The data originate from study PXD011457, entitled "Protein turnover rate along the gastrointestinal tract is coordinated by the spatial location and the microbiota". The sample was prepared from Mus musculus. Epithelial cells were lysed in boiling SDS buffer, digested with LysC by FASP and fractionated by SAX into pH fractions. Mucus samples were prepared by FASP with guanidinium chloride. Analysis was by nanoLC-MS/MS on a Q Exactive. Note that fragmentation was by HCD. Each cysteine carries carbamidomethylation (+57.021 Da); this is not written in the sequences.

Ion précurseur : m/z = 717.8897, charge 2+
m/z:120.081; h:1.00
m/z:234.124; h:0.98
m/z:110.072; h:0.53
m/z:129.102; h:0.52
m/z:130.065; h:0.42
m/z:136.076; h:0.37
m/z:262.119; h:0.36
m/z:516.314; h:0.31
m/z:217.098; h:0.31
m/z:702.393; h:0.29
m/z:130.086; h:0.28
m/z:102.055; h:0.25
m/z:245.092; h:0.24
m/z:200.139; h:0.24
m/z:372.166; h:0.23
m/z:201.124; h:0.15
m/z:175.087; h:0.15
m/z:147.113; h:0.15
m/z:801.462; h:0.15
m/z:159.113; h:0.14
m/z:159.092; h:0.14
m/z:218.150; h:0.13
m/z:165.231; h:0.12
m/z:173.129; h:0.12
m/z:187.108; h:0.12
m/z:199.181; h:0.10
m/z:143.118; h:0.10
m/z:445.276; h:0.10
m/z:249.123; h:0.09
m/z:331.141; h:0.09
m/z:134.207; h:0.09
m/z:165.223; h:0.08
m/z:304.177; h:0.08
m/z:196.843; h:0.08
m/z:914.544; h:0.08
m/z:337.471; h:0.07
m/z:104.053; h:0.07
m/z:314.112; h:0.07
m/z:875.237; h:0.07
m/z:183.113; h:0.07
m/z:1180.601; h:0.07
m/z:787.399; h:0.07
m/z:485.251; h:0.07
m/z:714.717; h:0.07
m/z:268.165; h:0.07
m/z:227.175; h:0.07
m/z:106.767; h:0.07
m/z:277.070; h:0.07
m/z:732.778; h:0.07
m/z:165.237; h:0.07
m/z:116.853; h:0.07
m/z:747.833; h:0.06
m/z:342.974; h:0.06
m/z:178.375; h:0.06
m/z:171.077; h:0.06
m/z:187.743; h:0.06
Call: NFSTALVWANLAK
Reliability: 99%
Modifications: none; Formula: C67H103N17O18; Precursor error: -1.3 ppm; Bonds covered: 8 of 12; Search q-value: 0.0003; Measured neutral mass: 1433.765 Da; Order not fixed by the main ion series: N1-F2, S3-A5, N10-L11
Explained peaks:
y1 147.113
y2 218.150
y4 445.276
y5 516.314
y6 702.393
y7 801.462
y8 914.544
b2 262.119
y1-H2O 129.102
y1-NH3 130.086
y2-H2O 200.139
y2-NH3 201.124
b2-NH3 245.092
b3-H2O 331.141
a2 234.124
internal WAN 372.166
internal WANL 485.251
imm(F) 120.081
imm(W) 159.092